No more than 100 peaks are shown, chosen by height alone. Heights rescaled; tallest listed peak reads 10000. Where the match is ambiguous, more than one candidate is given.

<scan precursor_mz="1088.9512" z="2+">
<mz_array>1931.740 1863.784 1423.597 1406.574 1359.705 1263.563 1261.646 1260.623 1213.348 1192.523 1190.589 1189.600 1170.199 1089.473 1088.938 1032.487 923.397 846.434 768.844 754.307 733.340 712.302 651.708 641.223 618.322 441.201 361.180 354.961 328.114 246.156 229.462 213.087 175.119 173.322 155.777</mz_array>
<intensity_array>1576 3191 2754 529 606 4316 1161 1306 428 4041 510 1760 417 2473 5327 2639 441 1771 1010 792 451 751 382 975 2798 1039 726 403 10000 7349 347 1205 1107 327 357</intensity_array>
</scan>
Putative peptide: C(pyrocam)GLPDDLC(cam)AC(cam)GELDKEDAR, probability 0.70
Matched peaks:
175.12 y1
213.09 internal PD
246.16 y2
328.11 internal PDD
361.18 y3
441.20 internal LPDD
618.32 y5
641.22 b6
712.30 y12(2+)
733.34 y6
754.31 b7
768.84 y13(2+)
846.43 y7
923.40 y16-H2O(2+)
1032.49 y9
1192.52 y10
1263.56 y11
1406.57 y12-NH3
1423.60 y12
1863.78 y16
1931.74 b17

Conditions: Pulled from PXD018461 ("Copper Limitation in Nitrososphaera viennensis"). Organism: Nitrososphaera viennensis EN76. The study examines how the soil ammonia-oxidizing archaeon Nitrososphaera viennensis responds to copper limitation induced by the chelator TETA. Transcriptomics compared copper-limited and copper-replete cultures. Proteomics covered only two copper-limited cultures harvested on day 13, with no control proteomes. The sample: strain: EN76; material: cells; treatment: copper limitation (TETA chelator); time: 13 days; extract: TRIzol protein extract. The digest was prepared with trypsin. Note that the instrument was Q Exactive Plus. Peaks come from MaxQuant's processed lists, in which most multiply charged fragments are given as 1+.